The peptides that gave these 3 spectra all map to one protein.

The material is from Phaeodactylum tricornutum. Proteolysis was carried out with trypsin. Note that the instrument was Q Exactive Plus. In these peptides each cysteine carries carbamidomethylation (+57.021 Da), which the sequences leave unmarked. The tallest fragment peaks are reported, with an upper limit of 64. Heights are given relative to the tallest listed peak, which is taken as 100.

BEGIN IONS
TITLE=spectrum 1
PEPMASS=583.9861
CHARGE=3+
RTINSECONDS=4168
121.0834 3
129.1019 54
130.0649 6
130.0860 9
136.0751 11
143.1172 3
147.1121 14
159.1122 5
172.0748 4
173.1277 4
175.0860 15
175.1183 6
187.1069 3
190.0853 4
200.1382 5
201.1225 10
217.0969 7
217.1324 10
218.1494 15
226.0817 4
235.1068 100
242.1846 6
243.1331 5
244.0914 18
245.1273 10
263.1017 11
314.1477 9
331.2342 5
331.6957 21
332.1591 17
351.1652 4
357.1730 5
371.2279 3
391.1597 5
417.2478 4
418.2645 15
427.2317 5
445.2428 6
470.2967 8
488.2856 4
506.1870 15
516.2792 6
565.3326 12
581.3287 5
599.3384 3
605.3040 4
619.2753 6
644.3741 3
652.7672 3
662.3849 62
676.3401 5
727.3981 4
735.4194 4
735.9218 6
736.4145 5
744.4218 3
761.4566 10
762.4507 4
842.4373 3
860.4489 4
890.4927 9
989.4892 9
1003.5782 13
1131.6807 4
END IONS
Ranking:
#1 DFQDIKLEVPFSLAK - 0.99
Fragment matches: y1-H2O (129.10); y1-NH3 (130.09); y1 (147.11); y2-H2O (200.14); y2-NH3 (201.12); int PF-CO (217.13); y2 (218.15); a2 (235.11); int IK (242.18); int LE (243.13); int QD (244.09); int PF (245.13); b2 (263.10); int PFS-H2O (314.15); y3 (331.23); y6^2+ (331.70); int PFS (332.16); int QDI (357.17); int KLE (371.23); b3 (391.16); y4 (418.26); int PFSL (445.24); int DIKL (470.30); b4 (506.19); int PFSLA (516.28); y5 (565.33); b5 (619.28); y6-H2O (644.37); y6 (662.38); y13-H2O^2+ (735.42); y13-H2O^2+ 13C (735.92); y13^2+ (744.42); y7 (761.46); b7-H2O (842.44); b7 (860.45); y8 (890.49); b8 (989.49); y9 (1003.58); y10 (1131.68)

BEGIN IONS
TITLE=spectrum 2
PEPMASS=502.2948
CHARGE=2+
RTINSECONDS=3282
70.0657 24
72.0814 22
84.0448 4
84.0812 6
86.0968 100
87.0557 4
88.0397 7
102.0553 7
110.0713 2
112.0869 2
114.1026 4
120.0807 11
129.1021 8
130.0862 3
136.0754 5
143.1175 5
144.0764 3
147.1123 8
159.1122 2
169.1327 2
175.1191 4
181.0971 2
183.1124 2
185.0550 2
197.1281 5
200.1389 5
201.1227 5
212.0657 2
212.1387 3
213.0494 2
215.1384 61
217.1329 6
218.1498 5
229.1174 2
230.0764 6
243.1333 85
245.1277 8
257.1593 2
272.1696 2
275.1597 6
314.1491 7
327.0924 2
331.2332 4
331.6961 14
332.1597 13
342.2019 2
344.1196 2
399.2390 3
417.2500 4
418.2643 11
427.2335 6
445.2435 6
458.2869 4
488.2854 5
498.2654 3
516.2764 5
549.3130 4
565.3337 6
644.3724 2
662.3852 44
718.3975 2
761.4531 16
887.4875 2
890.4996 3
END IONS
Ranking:
#1 LEVPFSLAK - 0.99
Fragment matches: P immonium (70.07); V immonium (72.08); E-H2O immonium (84.04); K-NH3 immonium (84.08); L/I immonium (86.10); E immonium (102.06); F immonium (120.08); y1-H2O (129.10); y1-NH3 (130.09); y1 (147.11); int VP-CO (169.13); int VP (197.13); y2-H2O (200.14); y2-NH3 (201.12); a2 (215.14); int PF-CO (217.13); y2 (218.15); int EV (229.12); b2 (243.13); int PF (245.13); int PFS-H2O (314.15); y3 (331.23); y6^2+ (331.70); int PFS (332.16); b3 (342.20); y4 (418.26); int PFSL (445.24); int PFSLA (516.28); y5 (565.33); y6-H2O (644.37); y6 (662.39); y7 (761.45); y8 (890.50)

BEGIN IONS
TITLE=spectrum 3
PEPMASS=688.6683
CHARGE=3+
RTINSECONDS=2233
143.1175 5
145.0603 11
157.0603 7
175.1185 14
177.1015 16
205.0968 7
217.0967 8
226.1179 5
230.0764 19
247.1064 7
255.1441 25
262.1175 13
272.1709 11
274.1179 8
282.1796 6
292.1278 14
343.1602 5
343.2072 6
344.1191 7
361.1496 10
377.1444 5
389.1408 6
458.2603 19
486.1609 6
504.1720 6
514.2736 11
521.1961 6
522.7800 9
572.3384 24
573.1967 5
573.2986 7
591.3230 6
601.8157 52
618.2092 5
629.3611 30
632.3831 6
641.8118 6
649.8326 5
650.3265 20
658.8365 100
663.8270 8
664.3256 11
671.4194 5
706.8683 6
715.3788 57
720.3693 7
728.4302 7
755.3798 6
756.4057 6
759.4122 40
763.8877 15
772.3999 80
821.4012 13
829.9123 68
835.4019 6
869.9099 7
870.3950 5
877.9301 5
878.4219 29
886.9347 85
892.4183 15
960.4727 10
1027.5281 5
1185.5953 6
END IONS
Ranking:
#1 SGFNDNLNGTERPATFAPR - 0.99
Fragment matches: b2 (145.06); y1 (175.12); int GF-CO (177.10); int GF (205.10); int ND (230.08); y2-NH3 (255.14); int FN (262.12); y2 (272.17); b3-H2O (274.12); b3 (292.13); int DNL (343.16); y3 (343.21); int NDN (344.12); int FND (377.14); b4-NH3 (389.14); y8^2+ (458.26); b5-NH3 (504.17); b5 (521.20); y9^2+ (522.78); y5 (591.32); y11^2+ (601.82); b6-NH3 (618.21); y12-H2O^2+ (649.83); y12-NH3^2+ (650.33); y12^2+ (658.84); y13-NH3^2+ (706.87); y13^2+ (715.38); y7 (759.41); y14-NH3^2+ (763.89); y14^2+ (772.40); y15-NH3^2+ (821.40); y15^2+ (829.91); y16-H2O^2+ (877.93); y16-NH3^2+ (878.42); y16^2+ (886.93); y17^2+ (960.47); y9-NH3 (1027.53); y11-NH3 (1185.60)

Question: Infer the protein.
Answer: Uncharacterized protein (PTTT1_LOCUS52371, A0A8J9X8J5).

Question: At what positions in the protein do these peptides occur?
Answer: SGFNDNLNGTERPATFAPR (69-87), DFQDIKLEVPFSLAK (88-102), LEVPFSLAK (94-102).

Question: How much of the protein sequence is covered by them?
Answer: 32% of the protein: 34 of 105 residues.